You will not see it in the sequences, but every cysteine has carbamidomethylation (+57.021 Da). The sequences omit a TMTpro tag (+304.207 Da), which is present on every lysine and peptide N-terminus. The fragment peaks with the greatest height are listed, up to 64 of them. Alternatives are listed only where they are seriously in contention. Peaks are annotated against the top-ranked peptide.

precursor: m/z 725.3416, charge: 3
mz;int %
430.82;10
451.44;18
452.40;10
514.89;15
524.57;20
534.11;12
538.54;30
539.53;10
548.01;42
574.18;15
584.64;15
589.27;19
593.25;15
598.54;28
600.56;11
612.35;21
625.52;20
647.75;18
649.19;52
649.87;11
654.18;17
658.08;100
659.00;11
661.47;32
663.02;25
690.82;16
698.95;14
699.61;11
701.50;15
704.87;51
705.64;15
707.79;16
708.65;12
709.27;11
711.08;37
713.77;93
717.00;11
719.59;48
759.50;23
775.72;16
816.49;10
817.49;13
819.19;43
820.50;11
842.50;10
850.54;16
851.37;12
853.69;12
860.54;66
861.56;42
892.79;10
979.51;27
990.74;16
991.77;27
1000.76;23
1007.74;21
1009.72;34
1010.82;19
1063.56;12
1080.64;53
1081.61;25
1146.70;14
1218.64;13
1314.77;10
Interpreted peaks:
  850.54 y7
  979.51 y8
  1080.64 y9
  1314.77 y11
  658.08 y11^2
  612.35 b2
  759.50 b3
  860.54 b4
  548.01 b6^2
  598.54 b7^2
  663.02 b8^2
  892.79 b12^2
  1000.76 b14^2
  1063.56 y9-17
  842.50 b4-18
  991.77 b14-18^2
  719.59 p-18^3
  861.56 b4+i
  1081.61 y9+i
Putative IDs:
1. FCFTPHTEEGCLSER | 99%
Modifications: only the fixed ones; Mass error: +6.3 ppm; Intensity explained: 40%; Bond coverage: 8 of 14; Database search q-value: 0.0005; Taxon: Homo sapiens; Measured neutral mass: 2173.003 Da; Residues whose order the peaks leave open: F1-C2, P5-H6, E9-L12, S13-E14

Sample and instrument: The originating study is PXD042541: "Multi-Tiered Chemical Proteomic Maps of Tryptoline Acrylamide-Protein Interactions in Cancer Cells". The biological material was derived from Homo sapiens. Recorded for this sample: strain: Ramos; material: cells. Protease for the digest: trypsin. Fragmentation method: CID. Fragment masses are of low resolution, good to about 0.5 m/z.